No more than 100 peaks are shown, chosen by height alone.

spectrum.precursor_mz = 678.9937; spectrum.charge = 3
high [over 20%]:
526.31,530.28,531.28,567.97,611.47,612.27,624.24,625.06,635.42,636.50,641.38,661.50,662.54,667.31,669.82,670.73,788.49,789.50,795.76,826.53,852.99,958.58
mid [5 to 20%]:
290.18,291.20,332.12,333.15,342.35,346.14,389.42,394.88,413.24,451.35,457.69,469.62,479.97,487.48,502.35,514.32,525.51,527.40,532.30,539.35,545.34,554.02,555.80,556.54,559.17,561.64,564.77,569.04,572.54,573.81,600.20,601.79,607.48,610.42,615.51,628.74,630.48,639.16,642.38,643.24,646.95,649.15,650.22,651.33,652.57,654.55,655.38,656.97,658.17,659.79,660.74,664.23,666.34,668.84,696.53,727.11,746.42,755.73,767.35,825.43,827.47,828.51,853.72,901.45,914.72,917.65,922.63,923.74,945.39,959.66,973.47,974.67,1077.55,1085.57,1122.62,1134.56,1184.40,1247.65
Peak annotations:
332.12  y4
394.88  y8++
479.97  y10++
526.31  y6
527.40  y6 M+1
530.28  b9-H2O++
539.35  b9++
561.64  y11++
567.97  b10++
615.51  b11-H2O++
624.24  b11++
641.38  y7
642.38  y7 M+1
696.53  b6
727.11  y14++
755.73  b13++
767.35  b7
788.49  y8
789.50  y8 M+1
795.76  y15++
901.45  y9
945.39  b18++
958.58  y10
959.66  y10 M+1
1077.55  b9
1134.56  b10
1247.65  b11
Call: SDKDHIAFYGIFDGHGGAK
How sure: 99%
Modifications: none; Chemical formula: C92H131N25O28; Calculated mass: 2033.9595 Da; Share of listed intensity explained: 36%; Bond coverage: 12 of 18; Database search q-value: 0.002; Source protein: Protein phosphatase 2C homolog 2 (PTC2, P39966); Residues: 50-68; Organism: Saccharomyces cerevisiae; Precursor neutral mass: 2033.959 Da; Order not fixed by the main ion series: S1-D4, G14-H15, G16-A18

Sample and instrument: Taxon: Saccharomyces cerevisiae. Experimental condition: material: daughter cells; treatment: alpha-factor synchronization; time: one cell cycle after G1 release; fraction: fraction 14. Proteolytic enzyme: trypsin. The peptides were measured on LTQ Orbitrap. Expect fragment mass errors of up to 0.5 m/z.